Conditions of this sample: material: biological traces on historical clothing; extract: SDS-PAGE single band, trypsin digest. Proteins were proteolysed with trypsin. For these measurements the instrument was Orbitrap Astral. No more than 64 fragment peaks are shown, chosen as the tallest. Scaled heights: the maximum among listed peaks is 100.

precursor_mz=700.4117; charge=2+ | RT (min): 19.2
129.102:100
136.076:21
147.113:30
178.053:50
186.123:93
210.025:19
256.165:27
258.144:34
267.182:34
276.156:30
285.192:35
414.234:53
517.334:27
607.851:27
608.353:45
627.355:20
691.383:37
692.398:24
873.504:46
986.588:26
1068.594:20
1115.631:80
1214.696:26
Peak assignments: 129.102: y1-H2O; 147.113: y1; 186.123: b2; 258.144: y2-H2O; 267.182: b3-H2O; 276.156: y2; 285.192: b3; 414.234: b4; 517.334: y4; 607.851: y10^2; 627.355: b11^2; 873.504: y7; 986.588: y8; 1115.631: y9; 1214.696: y10
Peptide call: GKVEIQLDKIEK
Reliability: 99%
Next best: none found
Theoretical neutral mass: 1398.8082 Da
Share of listed intensity explained: 73%